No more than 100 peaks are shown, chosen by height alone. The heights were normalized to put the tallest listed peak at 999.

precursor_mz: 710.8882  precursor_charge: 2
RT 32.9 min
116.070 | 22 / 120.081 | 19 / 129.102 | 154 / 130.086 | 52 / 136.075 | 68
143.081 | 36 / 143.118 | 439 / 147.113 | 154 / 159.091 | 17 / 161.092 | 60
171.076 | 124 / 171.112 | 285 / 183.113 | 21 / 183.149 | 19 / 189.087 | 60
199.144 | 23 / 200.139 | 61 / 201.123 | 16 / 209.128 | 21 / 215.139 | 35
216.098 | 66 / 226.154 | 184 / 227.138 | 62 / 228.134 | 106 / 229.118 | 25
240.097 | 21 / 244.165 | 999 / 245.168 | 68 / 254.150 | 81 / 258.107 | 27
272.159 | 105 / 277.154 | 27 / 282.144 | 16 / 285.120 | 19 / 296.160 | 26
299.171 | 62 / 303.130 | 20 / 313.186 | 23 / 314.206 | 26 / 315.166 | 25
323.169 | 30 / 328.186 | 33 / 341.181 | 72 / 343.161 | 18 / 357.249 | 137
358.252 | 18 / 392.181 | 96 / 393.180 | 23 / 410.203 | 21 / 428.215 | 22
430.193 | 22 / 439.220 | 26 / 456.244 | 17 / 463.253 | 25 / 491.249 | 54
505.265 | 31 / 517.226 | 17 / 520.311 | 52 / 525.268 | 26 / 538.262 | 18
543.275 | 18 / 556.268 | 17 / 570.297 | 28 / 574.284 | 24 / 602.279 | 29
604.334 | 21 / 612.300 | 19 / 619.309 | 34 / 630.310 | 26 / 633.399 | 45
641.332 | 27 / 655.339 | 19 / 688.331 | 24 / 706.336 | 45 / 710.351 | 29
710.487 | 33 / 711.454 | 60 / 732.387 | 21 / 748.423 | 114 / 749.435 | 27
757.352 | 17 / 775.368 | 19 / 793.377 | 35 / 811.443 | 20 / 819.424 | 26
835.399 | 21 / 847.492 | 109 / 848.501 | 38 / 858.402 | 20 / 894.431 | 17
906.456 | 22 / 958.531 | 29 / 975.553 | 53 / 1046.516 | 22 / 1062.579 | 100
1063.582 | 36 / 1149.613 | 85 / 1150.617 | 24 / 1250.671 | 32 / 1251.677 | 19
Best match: GLTSSQVDLYIPK [very high, 99%]
Mods: none | Error: +0.6 ppm | Intensity explained: 79% | Cleavages seen: 11 of 12 | Taxon: Homo sapiens | Measured neutral mass: 1419.762 Da
Marked peaks: 129.102 y1-H2O | 130.086 y1-NH3 | 136.075 Imm-Y | 143.118 a2 | 147.113 y1 | 161.092 internal-TS-CO | 171.076 internal-TS-H2O | 171.112 b2 | 189.087 internal-TS | 200.139 internal-QV-CO | 201.123 internal-DL-CO | 215.139 internal-LT | 216.098 internal-SQ | 226.154 y2-H2O | 227.138 y2-NH3 | 228.134 internal-QV | 229.118 internal-DL | 244.165 y2 | 245.168 y2+i | 254.150 b3-H2O | 272.159 b3 | 277.154 internal-LY | 285.120 internal-SSQ-H2O | 303.130 internal-SSQ | 315.166 internal-SQV | 328.186 internal-VDL | 341.181 b4-H2O | 343.161 internal-QVD | 357.249 y3 | 358.252 y3+i | 392.181 internal-DLY | 428.215 b5-H2O | 430.193 internal-SQVD | 456.244 internal-QVDL | 491.249 internal-VDLY | 505.265 internal-DLYI | 520.311 y4 | 556.268 b6-H2O | 574.284 b6 | 633.399 y5 | 655.339 b7-H2O | 748.423 y6 | 847.492 y7 | 848.501 y7+i | 958.531 y8-NH3 | 975.553 y8 | 1046.516 b10-H2O | 1062.579 y9 | 1063.582 y9+i | 1149.613 y10 | 1150.617 y10+i | 1250.671 y11 | 1251.677 y11+i

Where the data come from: Sample: Homo sapiens. Recorded for this sample: material: urine; clinical group: healthy; extract: protein fraction (ultrafiltration retentate, digested); fraction: fraction 3-5; method: LC-MS/MS, Q Exactive. Fragmentation method: HCD.